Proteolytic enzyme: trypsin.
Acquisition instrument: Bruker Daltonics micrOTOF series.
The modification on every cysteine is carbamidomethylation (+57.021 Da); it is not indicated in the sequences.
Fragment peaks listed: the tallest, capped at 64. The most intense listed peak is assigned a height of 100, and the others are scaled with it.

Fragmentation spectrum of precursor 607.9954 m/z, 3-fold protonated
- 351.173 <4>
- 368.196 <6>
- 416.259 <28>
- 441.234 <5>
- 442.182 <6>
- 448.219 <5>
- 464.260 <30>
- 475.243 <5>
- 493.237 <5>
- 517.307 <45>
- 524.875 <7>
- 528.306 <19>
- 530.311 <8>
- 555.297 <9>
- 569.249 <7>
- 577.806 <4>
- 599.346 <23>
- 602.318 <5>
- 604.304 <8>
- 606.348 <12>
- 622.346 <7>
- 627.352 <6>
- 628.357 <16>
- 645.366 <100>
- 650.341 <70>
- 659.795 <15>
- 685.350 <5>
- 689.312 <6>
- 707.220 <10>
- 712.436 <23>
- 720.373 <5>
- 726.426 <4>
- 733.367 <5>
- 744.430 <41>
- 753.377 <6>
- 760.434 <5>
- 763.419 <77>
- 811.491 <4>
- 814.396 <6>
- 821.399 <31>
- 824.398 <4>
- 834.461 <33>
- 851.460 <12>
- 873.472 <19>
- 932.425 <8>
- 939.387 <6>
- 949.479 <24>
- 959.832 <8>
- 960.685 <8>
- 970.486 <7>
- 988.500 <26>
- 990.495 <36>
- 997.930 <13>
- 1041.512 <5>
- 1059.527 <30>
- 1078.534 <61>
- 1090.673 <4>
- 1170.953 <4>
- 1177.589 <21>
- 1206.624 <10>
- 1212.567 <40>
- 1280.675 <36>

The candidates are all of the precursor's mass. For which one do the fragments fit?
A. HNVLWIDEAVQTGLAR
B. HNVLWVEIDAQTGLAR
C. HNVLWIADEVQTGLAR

Result: C, HNVLWIADEVQTGLAR.

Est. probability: 99%
Explained peaks:
m/z 416.259: y(4)
m/z 517.307: y(5)
m/z 645.366: y(6)
m/z 744.430: y(7)
m/z 873.472: y(8)
m/z 988.500: y(9)
m/z 1059.527: y(10)
m/z 351.173: b(3)
m/z 464.260: b(4)
m/z 650.341: b(5)
m/z 763.419: b(6)
m/z 834.461: b(7)
m/z 949.479: b(8)
m/z 475.243: b(8)²⁺
m/z 1078.534: b(9)
m/z 1177.589: b(10)
m/z 627.352: y(6)-H2O
m/z 726.426: y(7)-H2O
m/z 970.486: y(9)-H2O
m/z 1041.512: y(10)-H2O
m/z 577.806: y(11)-H2O²⁺
m/z 602.318: p-NH3³⁺